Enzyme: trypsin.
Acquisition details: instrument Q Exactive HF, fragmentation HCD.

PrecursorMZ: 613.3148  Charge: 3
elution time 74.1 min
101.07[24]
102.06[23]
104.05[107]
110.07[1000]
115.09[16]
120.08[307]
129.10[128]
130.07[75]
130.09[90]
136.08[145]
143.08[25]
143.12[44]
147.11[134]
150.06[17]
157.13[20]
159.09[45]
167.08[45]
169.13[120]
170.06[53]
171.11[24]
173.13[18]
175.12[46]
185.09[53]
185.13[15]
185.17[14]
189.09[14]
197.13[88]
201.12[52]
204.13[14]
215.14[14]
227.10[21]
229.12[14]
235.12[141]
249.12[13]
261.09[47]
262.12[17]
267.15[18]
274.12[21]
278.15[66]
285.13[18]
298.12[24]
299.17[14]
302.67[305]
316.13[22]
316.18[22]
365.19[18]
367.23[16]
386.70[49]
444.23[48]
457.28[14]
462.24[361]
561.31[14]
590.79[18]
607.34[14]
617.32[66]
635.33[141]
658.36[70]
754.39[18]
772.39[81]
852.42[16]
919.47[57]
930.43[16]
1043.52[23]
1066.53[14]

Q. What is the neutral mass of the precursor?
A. Neutral mass = 3 × (m/z − 1.00728) = 1836.923 Da.

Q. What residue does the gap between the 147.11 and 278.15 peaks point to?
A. Subtraction gives 131.04, which matches the residue mass of methionine (M) (131.04).

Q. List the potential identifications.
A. HPVIGMHFFNPVPSMK 99%

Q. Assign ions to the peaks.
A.
104.05 Imm-M
110.07 Imm-H
120.08 Imm-F
129.10 y1-H2O
130.09 y1-NH3
143.12 IG-CO internal
147.11 y1
167.08 PS-H2O internal
169.13 PV-CO internal
171.11 IG internal
185.09 PS internal
197.13 PV internal
235.12 b2
262.12 FN internal
278.15 y2
285.13 HF internal
298.12 PSM-H2O internal
316.13 PSM internal
316.18 b3-H2O
365.19 y3
367.23 PVIG internal
386.70 b7 2+
444.23 y4-H2O
462.24 y4
561.31 y5
590.79 b10 2+
607.34 a6
617.32 b6-H2O
635.33 b6
658.36 y6
754.39 b7-H2O
772.39 b7
919.47 b8
1066.53 b9

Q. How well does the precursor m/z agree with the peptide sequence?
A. The m/z should be 613.3129 in theory, so the error is +3.2 ppm.

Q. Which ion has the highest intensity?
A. The ion Imm-H gives the peak at m/z 110.07; it corresponds to the immonium ion of histidine.

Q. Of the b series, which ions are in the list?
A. b2, b6, b7, b8, b9 and b10.

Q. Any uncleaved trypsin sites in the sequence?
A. Zero missed sites.